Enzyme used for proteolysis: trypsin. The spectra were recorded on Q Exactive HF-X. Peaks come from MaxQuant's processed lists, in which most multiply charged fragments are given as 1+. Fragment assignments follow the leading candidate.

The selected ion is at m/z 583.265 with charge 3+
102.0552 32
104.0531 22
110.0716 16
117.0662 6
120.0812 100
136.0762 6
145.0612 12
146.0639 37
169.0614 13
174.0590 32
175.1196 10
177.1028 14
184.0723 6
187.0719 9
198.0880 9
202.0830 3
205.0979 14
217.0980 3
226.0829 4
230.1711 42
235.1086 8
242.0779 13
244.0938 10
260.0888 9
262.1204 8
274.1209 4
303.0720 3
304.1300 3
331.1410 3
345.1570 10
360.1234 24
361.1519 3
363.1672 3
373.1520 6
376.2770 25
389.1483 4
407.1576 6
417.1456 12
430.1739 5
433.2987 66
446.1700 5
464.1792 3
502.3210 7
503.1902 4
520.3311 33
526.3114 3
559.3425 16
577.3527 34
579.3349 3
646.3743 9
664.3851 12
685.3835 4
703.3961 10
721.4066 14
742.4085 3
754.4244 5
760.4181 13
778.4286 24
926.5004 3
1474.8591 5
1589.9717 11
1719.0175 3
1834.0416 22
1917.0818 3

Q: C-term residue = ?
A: The residue is lysine (K).

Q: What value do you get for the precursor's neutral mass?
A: Using (m/z − 1.00728) × 3, the mass is 1746.773 Da.

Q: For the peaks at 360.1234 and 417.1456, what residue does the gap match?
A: That is a gap of 57.0222, so it matches glycine (G) (residue mass 57.0215).

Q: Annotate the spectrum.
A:
ion	m/z
y1	376.28
y2	433.30
y3	520.33
y4	577.35
y5	664.39
y6	721.41
y7	778.43
b1	174.06
b3	360.12
b4	417.15
y3-H2O	502.32
y4-H2O	559.34
y5-H2O	646.37
y6-H2O	703.40
y7-H2O	760.42
a1	146.06
a4	389.15
internal GS-CO	117.07
internal GS	145.06
internal EG-H2O	169.06
internal GF-CO	177.10
internal GGS-H2O	184.07
internal EG	187.07
internal GGS	202.08
internal GF	205.10
internal EGG-H2O	226.08
internal GSD-H2O	242.08
internal EGG	244.09
internal GSD	260.09
internal GGF	262.12
internal FGSD	407.16
imm E	102.06
imm M	104.05
imm F	120.08
cleaved tag	230.17

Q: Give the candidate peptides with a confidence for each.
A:
- [Acetyl]-MEGGFGSDFGGSGSGK[TMT6plex] | 99%

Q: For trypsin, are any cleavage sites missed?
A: No, none.

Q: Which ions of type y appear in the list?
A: y1, y2, y3, y4, y5, y6 and y7.

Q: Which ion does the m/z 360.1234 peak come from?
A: m/z 360.1234 corresponds to b3, i.e. the first 3 residues (MEG), charge 1+.

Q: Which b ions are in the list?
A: b1, b3 and b4.